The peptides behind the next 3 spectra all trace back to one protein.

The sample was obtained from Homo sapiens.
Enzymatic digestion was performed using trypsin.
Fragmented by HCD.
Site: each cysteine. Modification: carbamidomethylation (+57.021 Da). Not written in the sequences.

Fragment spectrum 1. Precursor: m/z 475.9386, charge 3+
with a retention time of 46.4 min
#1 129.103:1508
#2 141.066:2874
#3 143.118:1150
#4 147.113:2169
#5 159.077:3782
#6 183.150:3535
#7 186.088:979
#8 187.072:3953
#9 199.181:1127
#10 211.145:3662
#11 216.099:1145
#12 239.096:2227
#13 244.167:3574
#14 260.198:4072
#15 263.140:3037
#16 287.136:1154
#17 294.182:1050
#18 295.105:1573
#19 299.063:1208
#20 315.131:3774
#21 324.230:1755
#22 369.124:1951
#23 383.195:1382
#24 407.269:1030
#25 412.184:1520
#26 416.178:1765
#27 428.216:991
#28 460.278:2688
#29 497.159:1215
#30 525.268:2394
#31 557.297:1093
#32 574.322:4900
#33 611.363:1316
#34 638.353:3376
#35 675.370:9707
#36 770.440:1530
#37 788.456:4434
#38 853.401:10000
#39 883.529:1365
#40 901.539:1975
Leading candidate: GEQPLLLTNAELK
Posterior probability: 0.99
Assignments: 147.113 -> y(1), 260.198 -> y(2), 460.278 -> y(4), 574.322 -> y(5), 675.370 -> y(6), 788.456 -> y(7), 901.539 -> y(8), 187.072 -> b(2), 315.131 -> b(3), 412.184 -> b(4), 525.268 -> b(5), 638.353 -> b(6), 129.103 -> y(1)-H2O, 557.297 -> y(5)-NH3, 770.440 -> y(7)-H2O, 883.529 -> y(8)-H2O, 611.363 -> y(11)-H2O 2+, 159.077 -> a(2), 287.136 -> a(3), 183.150 -> int PL-CO, 186.088 -> int NA, 211.145 -> int PL, 216.099 -> int TN, 324.230 -> int PLL, 416.178 -> int TNAE, 428.216 -> int NAEL

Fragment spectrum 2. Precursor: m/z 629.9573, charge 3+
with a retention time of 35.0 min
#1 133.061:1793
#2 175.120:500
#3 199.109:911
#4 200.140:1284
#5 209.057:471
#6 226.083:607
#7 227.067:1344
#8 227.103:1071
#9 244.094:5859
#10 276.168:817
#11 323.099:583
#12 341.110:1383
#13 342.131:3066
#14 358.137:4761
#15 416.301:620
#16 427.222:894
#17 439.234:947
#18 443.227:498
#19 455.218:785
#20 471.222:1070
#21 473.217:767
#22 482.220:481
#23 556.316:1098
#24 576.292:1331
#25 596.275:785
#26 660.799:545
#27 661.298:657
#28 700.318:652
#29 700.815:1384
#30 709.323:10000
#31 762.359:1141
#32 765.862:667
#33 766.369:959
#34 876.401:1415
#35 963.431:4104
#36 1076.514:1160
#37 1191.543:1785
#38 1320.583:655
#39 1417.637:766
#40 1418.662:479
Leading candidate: DQNLPEN[Deamidated]ISNGEHYTR
Posterior probability: 0.99
Assignments: 175.120 -> y(1), 276.168 -> y(2), 439.234 -> y(3), 576.292 -> y(4), 762.359 -> y(6), 876.401 -> y(7), 963.431 -> y(8), 482.220 -> y(8) 2+, 1076.514 -> y(9), 1191.543 -> y(10), 596.275 -> y(10) 2+, 1320.583 -> y(11), 660.799 -> y(11) 2+, 1417.637 -> y(12), 709.323 -> y(12) 2+, 765.862 -> y(13) 2+, 244.094 -> b(2), 358.137 -> b(3), 471.222 -> b(4), 473.217 -> y(8)-H2O 2+, 700.318 -> y(12)-H2O 2+, 700.815 -> y(12)-NH3 2+, 226.083 -> b(2)-H2O, 227.067 -> b(2)-NH3, 341.110 -> b(3)-NH3, 443.227 -> a(4), 199.109 -> int PE-CO, 227.103 -> int PE, 342.131 -> int PEN[Deamidated], 455.218 -> int LPEN[Deamidated], 661.298 -> y(11) 2+ M+1, 766.369 -> y(13) 2+ M+1

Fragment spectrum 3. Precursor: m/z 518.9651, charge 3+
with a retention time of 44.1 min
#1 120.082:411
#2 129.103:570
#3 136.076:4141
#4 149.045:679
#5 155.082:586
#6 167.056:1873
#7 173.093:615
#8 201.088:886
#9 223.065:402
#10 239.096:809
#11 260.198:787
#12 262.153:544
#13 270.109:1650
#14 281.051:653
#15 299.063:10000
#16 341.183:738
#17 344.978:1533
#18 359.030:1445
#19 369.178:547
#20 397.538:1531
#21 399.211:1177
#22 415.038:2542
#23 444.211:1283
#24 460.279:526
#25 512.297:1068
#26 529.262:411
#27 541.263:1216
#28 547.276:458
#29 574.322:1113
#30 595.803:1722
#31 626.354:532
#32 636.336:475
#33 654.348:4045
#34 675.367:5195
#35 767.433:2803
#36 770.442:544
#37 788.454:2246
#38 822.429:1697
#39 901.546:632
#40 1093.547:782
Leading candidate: KGEQ[Deamidated]PLLLTNAELK
Posterior probability: 0.99
Assignments: 260.198 -> y(2), 460.279 -> y(4), 574.322 -> y(5), 675.367 -> y(6), 788.454 -> y(7), 901.546 -> y(8), 444.211 -> b(4), 541.263 -> b(5), 654.348 -> b(6), 767.433 -> b(7), 129.103 -> y(1)-H2O, 770.442 -> y(7)-H2O, 636.336 -> b(6)-H2O, 626.354 -> a(6)

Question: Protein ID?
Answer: Solute carrier family 22 member 23 (SLC22A23, A1A5C7).

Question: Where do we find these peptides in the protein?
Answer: DQNLPENISNGEHYTR (623-638), KGEQPLLLTNAELK (646-659), GEQPLLLTNAELK (647-659).

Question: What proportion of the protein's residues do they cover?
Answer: Coverage: 30 of 686 residues, 4%.